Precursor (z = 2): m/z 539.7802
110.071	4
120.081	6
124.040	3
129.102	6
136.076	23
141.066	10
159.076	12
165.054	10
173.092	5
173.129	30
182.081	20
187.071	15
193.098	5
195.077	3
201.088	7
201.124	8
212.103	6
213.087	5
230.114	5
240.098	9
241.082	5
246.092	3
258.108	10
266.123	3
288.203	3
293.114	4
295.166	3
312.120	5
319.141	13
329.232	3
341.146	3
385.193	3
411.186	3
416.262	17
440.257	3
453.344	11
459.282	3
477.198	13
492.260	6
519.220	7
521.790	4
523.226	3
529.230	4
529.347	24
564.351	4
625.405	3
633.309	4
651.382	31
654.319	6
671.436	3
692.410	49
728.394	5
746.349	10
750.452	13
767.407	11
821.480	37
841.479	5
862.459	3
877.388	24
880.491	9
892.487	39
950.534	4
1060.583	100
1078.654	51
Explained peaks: 288.203 = y2; 416.262 = y3; 529.347 = y4; 692.410 = y5; 892.487 = y7; 187.071 = b2; 258.108 = b3; 240.098 = b3-H2O; 159.076 = a2; 230.114 = a3; 136.076 = Y immonium
Potential peptides:
- GEAEYIQRL - confident
Monoisotopic mass: 1077.5455 Da
Precursor error: +0.3 ppm
Matched intensity: 27%
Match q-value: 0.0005
From protein: Myb/SANT-like DNA-binding domain-containing protein 7 (MSANTD7, A0A1W2PQ72)
Residues: 25-33
Precursor neutral mass: 1077.546 Da
Another precursor seems to contribute: QEAVSRILY [z=2] - 182.081 = y1; 295.166 = y2; 564.351 = y4; 651.382 = y5; 750.452 = y6; 950.534 = y8

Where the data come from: The sample material stems from Homo sapiens. Digestion protocol: none (no protease). Instrument for these spectra: Orbitrap Ascend.